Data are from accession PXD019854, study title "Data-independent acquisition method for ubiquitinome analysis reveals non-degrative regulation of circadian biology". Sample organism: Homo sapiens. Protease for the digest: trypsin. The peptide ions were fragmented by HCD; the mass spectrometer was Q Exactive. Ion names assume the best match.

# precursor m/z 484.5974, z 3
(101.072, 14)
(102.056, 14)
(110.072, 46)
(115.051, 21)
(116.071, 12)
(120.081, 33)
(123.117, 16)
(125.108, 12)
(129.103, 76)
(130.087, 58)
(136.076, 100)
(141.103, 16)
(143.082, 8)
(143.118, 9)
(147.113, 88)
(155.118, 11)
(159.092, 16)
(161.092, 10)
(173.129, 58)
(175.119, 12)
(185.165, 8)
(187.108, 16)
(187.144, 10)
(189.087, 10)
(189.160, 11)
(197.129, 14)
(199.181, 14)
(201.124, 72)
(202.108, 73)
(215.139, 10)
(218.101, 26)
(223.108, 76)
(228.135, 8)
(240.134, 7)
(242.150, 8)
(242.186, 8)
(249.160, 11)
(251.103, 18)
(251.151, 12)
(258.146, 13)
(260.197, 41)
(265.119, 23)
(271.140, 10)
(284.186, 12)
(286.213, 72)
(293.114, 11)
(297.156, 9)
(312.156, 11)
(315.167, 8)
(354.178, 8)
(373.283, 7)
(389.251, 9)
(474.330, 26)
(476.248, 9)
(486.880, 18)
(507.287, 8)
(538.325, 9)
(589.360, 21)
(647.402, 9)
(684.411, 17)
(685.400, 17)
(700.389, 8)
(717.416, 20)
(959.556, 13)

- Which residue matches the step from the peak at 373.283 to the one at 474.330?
  The gap equals 101.047 and corresponds to threonine (T), which has a residue mass of 101.048.

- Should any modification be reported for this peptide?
  Yes. Modification list: a diglycine remnant of ubiquitin on K5.

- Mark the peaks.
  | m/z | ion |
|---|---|
| 101.072 | immonium Q |
| 102.056 | immonium E |
| 129.103 | y1-H2O |
| 130.087 | y1-NH3 |
| 136.076 | immonium Y |
| 147.113 | y1 |
| 173.129 | a2 |
| 187.144 | y3++ |
| 201.124 | b2 |
| 242.186 | y2-H2O |
| 260.197 | y2 |
| 373.283 | y3 |
| 474.330 | y4 |
| 589.360 | y5 |
| 700.389 | y6-NH3 |
| 717.416 | y6 |
| 959.556 | y7 |

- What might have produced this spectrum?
  LSYEK[+114.0429]QDTLLK [near certain]

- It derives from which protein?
  Dolichyl-diphosphooligosaccharide--protein glycosyltransferase subunit STT3A (STT3A, P46977), residues 9 to 19.

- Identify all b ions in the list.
  b2.

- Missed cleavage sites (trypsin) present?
  The peptide contains none.

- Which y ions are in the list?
  y1, y2, y3, y4, y5, y6 and y7.